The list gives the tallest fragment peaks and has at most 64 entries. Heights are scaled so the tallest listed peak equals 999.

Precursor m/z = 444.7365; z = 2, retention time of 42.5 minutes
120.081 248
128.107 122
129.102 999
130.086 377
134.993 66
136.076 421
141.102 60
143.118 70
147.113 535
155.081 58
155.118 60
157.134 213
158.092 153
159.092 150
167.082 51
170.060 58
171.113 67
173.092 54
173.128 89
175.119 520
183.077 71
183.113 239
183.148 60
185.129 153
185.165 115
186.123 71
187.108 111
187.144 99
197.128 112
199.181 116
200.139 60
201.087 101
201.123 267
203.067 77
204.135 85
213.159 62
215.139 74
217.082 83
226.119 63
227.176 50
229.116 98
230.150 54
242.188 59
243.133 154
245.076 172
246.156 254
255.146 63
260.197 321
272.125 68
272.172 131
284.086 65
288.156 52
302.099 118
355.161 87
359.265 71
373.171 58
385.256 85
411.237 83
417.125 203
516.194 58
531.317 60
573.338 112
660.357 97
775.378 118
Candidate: LDEGDVLK [secure, 99%]
Formula: C38H65N9O15
Theoretical neutral mass: 887.4600 Da
Mass error: -1.8 ppm
Backbone bonds with an ion: 6 of 7
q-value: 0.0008
Protein's organism: Treponema denticola
Neutral mass: 887.458 Da
Residues whose order the peaks leave open: G4-D5
Peak labels:
120.081 248 ?
128.107 122 ?
129.102 999 y1-H2O
130.086 377 y1-NH3
134.993 66 ?
136.076 421 ?
141.102 60 ?
143.118 70 ?
147.113 535 y1
155.081 58 ?
155.118 60 ?
157.134 213 ?
158.092 153 ?
159.092 150 ?
167.082 51 ?
170.060 58 ?
171.113 67 ?
173.092 54 ?
173.128 89 ?
175.119 520 ?
183.077 71 ?
183.113 239 ?
183.148 60 ?
185.129 153 ?
185.165 115 ?
186.123 71 ?
187.108 111 ?
187.144 99 ?
197.128 112 ?
199.181 116 ?
200.139 60 ?
201.087 101 ?
201.123 267 a2
203.067 77 ?
204.135 85 ?
213.159 62 ?
215.139 74 ?
217.082 83 ?
226.119 63 ?
227.176 50 ?
229.116 98 b2
230.150 54 ?
242.188 59 y2-H2O
243.133 154 ?
245.076 172 ?
246.156 254 ?
255.146 63 ?
260.197 321 y2
272.125 68 internal GDV
272.172 131 ?
284.086 65 internal DEG-H2O
288.156 52 ?
302.099 118 internal DEG
355.161 87 ?
359.265 71 y3
373.171 58 ?
385.256 85 ?
411.237 83 ?
417.125 203 internal DEGD
516.194 58 ?
531.317 60 y5
573.338 112 ?
660.357 97 y6
775.378 118 y7

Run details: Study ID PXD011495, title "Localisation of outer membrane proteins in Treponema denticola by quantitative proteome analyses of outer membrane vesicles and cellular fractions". The sample under study is from Treponema denticola ATCC 35405. Conditions of this sample: strain: ATCC 35405. Protease for the digest: trypsin. MS used: Q Exactive.